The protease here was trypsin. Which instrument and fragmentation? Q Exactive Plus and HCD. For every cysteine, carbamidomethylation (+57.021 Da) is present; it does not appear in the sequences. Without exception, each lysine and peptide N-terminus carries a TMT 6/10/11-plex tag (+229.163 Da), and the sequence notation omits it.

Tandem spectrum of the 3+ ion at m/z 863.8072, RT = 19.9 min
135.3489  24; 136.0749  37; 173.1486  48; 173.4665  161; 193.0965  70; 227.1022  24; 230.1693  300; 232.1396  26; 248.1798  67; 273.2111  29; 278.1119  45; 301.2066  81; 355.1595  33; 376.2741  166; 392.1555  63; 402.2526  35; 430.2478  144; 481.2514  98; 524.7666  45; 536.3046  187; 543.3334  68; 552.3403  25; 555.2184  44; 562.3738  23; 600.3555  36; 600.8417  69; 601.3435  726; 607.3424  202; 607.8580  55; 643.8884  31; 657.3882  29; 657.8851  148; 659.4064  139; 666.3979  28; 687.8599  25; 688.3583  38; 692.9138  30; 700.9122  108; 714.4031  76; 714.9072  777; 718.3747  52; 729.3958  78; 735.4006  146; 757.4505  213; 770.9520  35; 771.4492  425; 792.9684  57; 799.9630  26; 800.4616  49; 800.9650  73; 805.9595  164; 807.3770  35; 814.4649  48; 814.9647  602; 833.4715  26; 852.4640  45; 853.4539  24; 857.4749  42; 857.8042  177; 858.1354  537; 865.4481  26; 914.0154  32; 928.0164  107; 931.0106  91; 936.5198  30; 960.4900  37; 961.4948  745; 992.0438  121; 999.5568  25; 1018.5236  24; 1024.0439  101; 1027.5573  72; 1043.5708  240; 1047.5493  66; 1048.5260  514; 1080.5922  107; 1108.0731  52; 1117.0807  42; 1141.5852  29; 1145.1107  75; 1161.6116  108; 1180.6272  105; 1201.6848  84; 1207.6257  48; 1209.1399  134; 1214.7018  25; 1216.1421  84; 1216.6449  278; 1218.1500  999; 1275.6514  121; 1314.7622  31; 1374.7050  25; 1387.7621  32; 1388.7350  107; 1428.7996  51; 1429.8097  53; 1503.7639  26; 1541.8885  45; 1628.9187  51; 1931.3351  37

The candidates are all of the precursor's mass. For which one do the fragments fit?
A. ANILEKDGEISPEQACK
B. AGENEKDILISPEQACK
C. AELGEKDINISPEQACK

C. b and y ions matched: 20 for A, 21 for B and 34 for C.

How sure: almost certain
Ions assigned: 376.2741 -> y(1); 536.3046 -> y(2); 607.3424 -> y(3); 735.4006 -> y(4); 961.4948 -> y(6); 481.2514 -> y(6)++; 1048.5260 -> y(7); 524.7666 -> y(7)++; 1161.6116 -> y(8); 1275.6514 -> y(9); 1388.7350 -> y(10); 1503.7639 -> y(11); 931.0106 -> y(12)++; 1024.0439 -> y(14)++; 1080.5922 -> y(15)++; 1145.1107 -> y(16)++; 301.2066 -> b(1); 430.2478 -> b(2); 543.3334 -> b(3); 600.3555 -> b(4); 729.3958 -> b(5); 1201.6848 -> b(7); 601.3435 -> b(7)++; 1314.7622 -> b(8); 657.8851 -> b(8)++; 1428.7996 -> b(9); 714.9072 -> b(9)++; 1541.8885 -> b(10); 771.4492 -> b(10)++; 1628.9187 -> b(11); 814.9647 -> b(11)++; 928.0164 -> b(13)++; 992.0438 -> b(14)++; 1027.5573 -> b(15)++; 718.3747 -> y(4)-NH3; 805.9595 -> b(11)-H2O++; 273.2111 -> a(1); 402.2526 -> a(2); 857.8042 -> parent-H2O+++; 858.1354 -> parent-NH3+++; 227.1022 -> internal-PE; 355.1595 -> internal-PEQ; 230.1693 -> intact tag; 1429.8097 -> b(9) 13C